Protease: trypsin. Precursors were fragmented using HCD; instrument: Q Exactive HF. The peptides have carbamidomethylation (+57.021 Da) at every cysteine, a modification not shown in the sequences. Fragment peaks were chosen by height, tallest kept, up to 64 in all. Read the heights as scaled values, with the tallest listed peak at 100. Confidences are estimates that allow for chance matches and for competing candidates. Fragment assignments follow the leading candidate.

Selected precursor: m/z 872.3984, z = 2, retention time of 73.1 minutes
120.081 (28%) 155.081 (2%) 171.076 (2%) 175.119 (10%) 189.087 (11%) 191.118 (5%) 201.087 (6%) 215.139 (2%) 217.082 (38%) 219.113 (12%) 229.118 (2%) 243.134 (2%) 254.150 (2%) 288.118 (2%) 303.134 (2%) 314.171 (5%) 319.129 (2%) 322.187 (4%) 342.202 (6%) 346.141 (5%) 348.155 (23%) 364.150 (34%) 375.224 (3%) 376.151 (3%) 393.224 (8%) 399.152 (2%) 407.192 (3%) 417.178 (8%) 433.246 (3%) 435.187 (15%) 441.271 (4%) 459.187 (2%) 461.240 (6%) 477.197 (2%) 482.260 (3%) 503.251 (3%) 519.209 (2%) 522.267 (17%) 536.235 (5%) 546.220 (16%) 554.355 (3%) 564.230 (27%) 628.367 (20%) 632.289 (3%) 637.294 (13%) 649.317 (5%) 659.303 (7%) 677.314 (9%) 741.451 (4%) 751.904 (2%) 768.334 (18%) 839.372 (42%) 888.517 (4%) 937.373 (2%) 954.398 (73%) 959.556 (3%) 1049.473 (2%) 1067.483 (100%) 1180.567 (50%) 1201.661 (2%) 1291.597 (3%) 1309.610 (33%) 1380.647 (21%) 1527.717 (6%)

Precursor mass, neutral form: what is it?
1742.782 Da, which is the difference m/z − 1.00728 multiplied by 2.

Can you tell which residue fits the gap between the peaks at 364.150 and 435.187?
The spacing of 71.037 matches alanine (A), whose residue mass is 71.037.

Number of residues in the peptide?
Residues: 15.

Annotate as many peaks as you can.
y(1) +R 175.119, y(2) +F 322.187, y(3) +A 393.224, y(4) +E 522.267, y(5) +D 637.294, y(6) +M 768.334, y(7) +A 839.372, y(8) +D 954.398, y(9) +L 1067.483, y(10) +I 1180.567, y(11) +E 1309.610, y(12) +A 1380.647, y(13) +F 1527.717, b(2) +SE 217.082, b(3) +F 364.150, b(4) +A 435.187, b(5) +E 564.230, b(6) +I 677.314, y(8)-NH3 937.373, y(9)-H2O 1049.473, y(11)-H2O 1291.597, b(3)-H2O 346.141, b(4)-H2O 417.178, b(5)-H2O 546.220, b(6)-H2O 659.303, a(2) 189.087, a(4) 407.192, a(5) 536.235, a(6) 649.317, int FA-CO 191.118, int AE 201.087, int EI-CO 215.139, int FA 219.113, int LD 229.118, int EI 243.134, int AEI 314.171, int ILD 342.202, int EFA 348.155, int FAEI 461.240, int EFAE 477.197, Imm-F 120.081

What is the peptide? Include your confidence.
SEFAEILDAMDEAFR
How sure: 99%

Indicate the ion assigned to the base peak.
The signal at m/z 1067.483 is annotated y(9): the last 9 residues (LDAMDEAFR), charge 1+.

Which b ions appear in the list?
b2, b3, b4, b5 and b6.

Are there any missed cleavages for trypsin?
The peptide contains none.